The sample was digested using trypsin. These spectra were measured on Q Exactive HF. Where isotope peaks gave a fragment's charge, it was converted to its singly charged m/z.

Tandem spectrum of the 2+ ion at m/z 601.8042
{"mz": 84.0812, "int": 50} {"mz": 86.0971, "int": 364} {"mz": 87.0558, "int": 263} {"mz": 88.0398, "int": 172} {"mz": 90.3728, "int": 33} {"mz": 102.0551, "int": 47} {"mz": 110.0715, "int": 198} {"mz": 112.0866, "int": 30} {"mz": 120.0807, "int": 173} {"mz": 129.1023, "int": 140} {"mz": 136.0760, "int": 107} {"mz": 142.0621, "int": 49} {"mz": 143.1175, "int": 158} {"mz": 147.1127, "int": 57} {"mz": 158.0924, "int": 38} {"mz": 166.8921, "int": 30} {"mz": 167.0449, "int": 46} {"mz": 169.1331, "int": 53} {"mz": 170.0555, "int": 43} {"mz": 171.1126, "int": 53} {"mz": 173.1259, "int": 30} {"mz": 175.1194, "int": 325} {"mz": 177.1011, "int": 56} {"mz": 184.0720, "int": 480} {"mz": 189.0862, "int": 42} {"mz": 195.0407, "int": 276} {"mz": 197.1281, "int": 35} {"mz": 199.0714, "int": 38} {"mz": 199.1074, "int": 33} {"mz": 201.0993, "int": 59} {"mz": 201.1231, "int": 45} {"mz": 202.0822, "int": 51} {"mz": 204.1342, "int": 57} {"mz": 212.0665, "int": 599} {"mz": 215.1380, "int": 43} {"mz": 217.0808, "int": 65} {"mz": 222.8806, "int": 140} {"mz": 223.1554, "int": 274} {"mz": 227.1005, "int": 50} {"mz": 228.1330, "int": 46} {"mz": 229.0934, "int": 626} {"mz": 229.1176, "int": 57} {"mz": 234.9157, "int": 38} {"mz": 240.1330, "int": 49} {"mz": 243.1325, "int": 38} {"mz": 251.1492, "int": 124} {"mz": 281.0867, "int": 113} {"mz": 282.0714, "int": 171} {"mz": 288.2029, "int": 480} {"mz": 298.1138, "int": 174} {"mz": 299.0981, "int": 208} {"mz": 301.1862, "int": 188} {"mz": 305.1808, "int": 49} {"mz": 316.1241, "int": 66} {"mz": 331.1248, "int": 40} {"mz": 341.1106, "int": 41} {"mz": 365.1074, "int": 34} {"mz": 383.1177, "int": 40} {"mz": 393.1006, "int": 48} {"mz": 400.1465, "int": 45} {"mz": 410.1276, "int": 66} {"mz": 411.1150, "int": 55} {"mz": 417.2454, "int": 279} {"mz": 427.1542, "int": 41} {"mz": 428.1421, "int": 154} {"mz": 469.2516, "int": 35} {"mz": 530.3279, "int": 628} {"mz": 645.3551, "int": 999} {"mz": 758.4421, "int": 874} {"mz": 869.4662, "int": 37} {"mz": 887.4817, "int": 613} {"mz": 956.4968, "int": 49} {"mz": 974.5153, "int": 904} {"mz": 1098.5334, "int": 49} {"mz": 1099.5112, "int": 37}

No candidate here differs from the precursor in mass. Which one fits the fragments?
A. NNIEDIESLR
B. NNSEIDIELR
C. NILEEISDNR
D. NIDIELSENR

B = NNSEIDIELR. Ion types: b and y; matched: 4 for A, 10 for B, 2 for C and 2 for D.

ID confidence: near certain
Assigned peaks:
y5+	645.3551
y8+	974.5153
y6+	758.4421
y4+	530.3279
b2+	229.0934
y7+	887.4817
b2-NH3+	212.0665
int(NS-H2O)	184.0720
y2+	288.2029
immonium L/I	86.0971
y1+	175.1194
y3+	417.2454
a1+	87.0558
b3-NH3+	299.0981
b3-H2O+	298.1138
immonium D	88.0398
b4-NH3+	428.1421
b3+	316.1241
int(SE)	217.0808
a2+	201.0993
int(ID)	229.1176
int(NS)	202.0822
y8-H2O+	956.4968
immonium E	102.0551
int(ID-CO)	201.1231
int(EI-CO)	215.1380
int(SE-CO)	189.0862
b4-H2O+	427.1542
int(NSE)	331.1248
int(SE-H2O)	199.0714
int(EI)	243.1325
y1-NH3+	158.0924
y7-H2O+	869.4662
immonium R-NH3	112.0866